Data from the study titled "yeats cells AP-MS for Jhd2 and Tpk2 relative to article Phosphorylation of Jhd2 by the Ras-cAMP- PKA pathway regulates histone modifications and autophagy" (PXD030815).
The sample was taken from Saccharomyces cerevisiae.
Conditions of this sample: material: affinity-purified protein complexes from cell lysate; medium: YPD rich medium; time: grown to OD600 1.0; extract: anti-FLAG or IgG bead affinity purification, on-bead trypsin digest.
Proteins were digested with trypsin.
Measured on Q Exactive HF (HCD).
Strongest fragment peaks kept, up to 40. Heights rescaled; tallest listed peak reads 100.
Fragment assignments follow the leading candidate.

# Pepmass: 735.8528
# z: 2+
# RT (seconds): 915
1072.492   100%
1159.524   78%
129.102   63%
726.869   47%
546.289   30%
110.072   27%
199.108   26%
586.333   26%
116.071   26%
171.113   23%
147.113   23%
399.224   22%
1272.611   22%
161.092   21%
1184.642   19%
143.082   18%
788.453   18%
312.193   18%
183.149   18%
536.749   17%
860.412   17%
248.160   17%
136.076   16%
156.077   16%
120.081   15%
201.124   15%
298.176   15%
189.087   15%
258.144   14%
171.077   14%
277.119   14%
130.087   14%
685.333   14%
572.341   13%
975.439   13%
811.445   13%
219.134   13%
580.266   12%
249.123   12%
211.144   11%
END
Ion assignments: {"171.11": "a(2)", "199.11": "b(2)", "298.18": "int(PIS)", "312.19": "b(3)", "399.22": "b(4)", "536.75": "y(9) 2+", "580.27": "y(10) 2+", "685.33": "y(12) 2+", "860.41": "y(7)", "975.44": "y(8)", "1072.49": "y(9)", "1159.52": "y(10)", "1272.61": "y(11)"}
First choice: TPISPDEEELGQR, 90%
Theoretical neutral mass: 1469.6998 Da
Matched intensity: 41%
Backbone bonds with an ion: 6 of 12
Protein: DNA-directed RNA polymerase II subunit RPB2 (RPB2, P08518)
Position in protein: 916-928
Protein's organism: Saccharomyces cerevisiae
Observed mass: 1469.691 Da
Cleavage: one end was not made by the enzyme
Stretches of unproven order: E7-R13